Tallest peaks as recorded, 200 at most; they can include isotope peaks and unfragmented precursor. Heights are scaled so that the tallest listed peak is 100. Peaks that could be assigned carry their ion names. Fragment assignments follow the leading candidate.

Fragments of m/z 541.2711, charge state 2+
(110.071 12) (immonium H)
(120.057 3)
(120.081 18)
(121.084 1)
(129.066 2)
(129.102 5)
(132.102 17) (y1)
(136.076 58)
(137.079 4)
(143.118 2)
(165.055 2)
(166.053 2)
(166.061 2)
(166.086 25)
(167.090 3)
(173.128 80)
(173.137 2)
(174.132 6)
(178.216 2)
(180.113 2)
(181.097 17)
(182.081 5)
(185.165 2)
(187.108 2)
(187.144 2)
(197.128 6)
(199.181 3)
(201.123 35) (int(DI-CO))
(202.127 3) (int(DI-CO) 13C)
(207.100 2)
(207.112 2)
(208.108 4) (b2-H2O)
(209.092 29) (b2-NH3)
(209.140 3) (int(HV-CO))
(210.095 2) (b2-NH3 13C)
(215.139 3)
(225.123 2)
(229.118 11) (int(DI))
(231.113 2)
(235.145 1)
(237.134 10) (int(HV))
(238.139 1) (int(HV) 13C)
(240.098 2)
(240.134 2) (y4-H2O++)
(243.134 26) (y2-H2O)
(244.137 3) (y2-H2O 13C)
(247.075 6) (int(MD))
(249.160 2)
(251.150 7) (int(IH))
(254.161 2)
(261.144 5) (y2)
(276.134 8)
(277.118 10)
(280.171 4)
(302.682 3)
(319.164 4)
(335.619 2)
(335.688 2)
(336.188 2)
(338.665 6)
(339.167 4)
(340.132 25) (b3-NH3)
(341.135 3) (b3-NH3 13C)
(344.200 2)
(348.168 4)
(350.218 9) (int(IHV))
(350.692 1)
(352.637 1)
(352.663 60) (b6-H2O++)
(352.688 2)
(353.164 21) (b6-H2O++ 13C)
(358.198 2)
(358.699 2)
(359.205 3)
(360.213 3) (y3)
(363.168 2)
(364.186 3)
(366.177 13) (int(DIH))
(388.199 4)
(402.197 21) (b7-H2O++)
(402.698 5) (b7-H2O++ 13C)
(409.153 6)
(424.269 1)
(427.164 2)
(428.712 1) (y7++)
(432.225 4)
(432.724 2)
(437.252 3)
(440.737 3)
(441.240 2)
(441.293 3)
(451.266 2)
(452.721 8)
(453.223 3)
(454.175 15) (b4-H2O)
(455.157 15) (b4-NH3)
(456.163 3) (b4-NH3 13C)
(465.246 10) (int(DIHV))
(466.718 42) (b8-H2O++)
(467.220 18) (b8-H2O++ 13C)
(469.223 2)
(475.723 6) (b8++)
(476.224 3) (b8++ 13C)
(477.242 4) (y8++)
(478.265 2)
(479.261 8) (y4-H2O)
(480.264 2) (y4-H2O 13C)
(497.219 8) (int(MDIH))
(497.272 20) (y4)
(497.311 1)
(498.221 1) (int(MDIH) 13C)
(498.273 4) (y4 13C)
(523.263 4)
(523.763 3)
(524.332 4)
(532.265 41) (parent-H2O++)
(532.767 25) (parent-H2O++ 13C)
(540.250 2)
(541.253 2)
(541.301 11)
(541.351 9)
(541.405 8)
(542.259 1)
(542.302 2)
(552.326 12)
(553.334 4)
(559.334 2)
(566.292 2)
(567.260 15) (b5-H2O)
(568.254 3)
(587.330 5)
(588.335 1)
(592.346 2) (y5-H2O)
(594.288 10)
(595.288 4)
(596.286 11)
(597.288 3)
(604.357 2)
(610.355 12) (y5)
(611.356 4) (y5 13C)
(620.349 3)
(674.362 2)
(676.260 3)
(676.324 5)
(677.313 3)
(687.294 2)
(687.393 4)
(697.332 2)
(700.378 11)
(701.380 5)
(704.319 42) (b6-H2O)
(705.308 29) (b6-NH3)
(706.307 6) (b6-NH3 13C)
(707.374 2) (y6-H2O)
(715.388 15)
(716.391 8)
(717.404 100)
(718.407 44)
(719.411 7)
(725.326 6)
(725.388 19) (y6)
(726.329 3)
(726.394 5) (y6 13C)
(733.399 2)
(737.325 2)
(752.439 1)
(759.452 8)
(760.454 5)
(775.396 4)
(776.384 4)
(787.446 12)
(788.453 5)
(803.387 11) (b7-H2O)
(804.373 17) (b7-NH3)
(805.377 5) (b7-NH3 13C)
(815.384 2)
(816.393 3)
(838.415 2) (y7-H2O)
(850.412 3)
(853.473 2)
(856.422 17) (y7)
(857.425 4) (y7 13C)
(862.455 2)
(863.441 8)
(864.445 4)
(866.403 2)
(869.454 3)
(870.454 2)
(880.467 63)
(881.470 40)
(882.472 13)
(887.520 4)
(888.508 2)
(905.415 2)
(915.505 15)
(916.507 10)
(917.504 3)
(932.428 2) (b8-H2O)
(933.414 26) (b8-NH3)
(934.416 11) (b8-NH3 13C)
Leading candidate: QPMDIHVEL, near certain
Mods: none
Theoretical neutral mass: 1080.5274 Da
Explained intensity: 46%
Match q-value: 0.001
Source protein: Intermembrane lipid transfer protein VPS13C (VPS13C, Q709C8)
Position in protein: 782-790
Precursor neutral mass: 1080.528 Da

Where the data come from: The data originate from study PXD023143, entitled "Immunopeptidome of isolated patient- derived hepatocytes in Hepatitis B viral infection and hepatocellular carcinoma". Sample source (organism): Homo sapiens. Sample details: extract: HLA-I bound peptides (immunoprecipitation). The peptides under study were measured in the absence of a protease digestion step. Mass spectrometer Orbitrap Fusion Lumos, fragmentation HCD.